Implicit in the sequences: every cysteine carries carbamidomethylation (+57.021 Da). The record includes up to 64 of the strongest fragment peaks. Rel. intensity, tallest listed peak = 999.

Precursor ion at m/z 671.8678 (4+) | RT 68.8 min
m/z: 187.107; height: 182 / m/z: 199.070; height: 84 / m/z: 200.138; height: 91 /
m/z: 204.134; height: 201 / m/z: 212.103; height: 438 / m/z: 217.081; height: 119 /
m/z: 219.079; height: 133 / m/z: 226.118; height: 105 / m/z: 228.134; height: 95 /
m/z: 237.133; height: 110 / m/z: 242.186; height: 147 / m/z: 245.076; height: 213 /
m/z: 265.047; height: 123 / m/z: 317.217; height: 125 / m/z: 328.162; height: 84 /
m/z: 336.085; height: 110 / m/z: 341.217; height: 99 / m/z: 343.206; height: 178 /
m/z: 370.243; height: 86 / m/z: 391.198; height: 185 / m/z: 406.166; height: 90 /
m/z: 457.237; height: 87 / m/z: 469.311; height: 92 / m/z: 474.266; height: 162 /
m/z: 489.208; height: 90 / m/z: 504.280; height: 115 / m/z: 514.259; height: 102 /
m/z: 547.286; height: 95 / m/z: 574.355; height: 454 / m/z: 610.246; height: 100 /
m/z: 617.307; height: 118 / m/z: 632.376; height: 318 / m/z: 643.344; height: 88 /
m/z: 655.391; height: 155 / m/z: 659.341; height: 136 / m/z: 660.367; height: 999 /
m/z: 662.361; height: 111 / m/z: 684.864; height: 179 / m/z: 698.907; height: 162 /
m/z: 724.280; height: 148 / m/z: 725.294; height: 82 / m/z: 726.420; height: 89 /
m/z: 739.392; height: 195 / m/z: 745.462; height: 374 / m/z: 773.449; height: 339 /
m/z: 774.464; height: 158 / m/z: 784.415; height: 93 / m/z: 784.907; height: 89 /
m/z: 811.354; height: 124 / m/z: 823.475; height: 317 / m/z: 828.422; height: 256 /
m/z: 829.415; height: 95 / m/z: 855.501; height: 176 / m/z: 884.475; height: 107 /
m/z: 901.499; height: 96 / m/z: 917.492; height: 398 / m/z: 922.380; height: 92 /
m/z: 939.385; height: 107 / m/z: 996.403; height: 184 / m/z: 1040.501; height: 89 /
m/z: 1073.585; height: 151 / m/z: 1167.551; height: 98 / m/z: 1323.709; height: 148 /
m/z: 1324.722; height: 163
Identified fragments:
mz,ion
474.266,y(4)
660.367,y(6)
773.449,y(7)
901.499,y(8)
1323.709,y(12)
662.361,y(12)^2+
739.392,y(19)^3+
242.186,b(2)
370.243,b(3)
469.311,b(4)
632.376,b(5)
745.462,b(6)
457.237,y(4)-NH3
643.344,y(6)-NH3
884.475,y(8)-NH3
328.162,internal VNN
391.198,internal QVY
489.208,internal PNYN
504.280,internal QVYI
617.307,internal PNYNK
1324.722,y(12) isotope
Candidates: {"LKQVYIPNYNKPNPNQISVNNVK": "highly likely, 90%"}
Molecular formula: C121H194N34O35; Calculated mass: 2683.4446 Da; Precursor error: -0.9 ppm; Share of listed intensity explained: 38%; Cleavages seen: 10 of 22; From protein: Metastasis-associated protein MTA1 (MTA1, Q13330); Protein positions: 351-373; Taxon: Homo sapiens; Observed mass: 2683.442 Da

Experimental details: organism=Homo sapiens. Sample conditions: material: cultured cells; fraction: HILIC fraction 13. Digestion: trypsin. Fragmentation = HCD.